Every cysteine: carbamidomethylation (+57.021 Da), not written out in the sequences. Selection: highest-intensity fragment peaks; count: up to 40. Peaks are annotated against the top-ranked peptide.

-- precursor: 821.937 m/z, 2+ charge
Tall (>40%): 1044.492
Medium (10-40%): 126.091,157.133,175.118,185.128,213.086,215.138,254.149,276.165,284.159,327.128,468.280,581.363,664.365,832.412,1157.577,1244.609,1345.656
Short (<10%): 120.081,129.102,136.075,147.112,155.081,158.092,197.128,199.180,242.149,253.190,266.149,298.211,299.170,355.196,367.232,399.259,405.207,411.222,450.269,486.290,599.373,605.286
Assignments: 175.118: y1, 276.165: y2, 405.207: y3, 605.286: y5, 832.412: y7, 1044.492: y9, 1157.577: y10, 1244.609: y11, 1345.656: y12, 185.128: b2, 298.211: b3, 399.259: b4, 486.290: b5, 599.373: b6, 158.092: y1-NH3, 468.280: b5-H2O, 581.363: b6-H2O, 157.133: a2, 197.128: int IT-H2O, 213.086: int PD, 215.138: int IT, 299.170: int NIA, 327.128: int PDN
ID: ALITSLPDNIAEETR
Assignment confidence: near certain, 99%
Mods: none; Calculated mass: 1641.8574 Da; Explained intensity: 72%; Species: Brugia malayi; Measured neutral mass: 1641.859 Da; Order taken from the database: A1-L2, P7-D8, N9-I10, A11-E12

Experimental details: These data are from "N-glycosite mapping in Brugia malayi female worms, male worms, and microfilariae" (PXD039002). The analysed material came from Brugia malayi. Peptides were produced with trypsin as the protease. Spectra were recorded on Q Exactive using HCD fragmentation.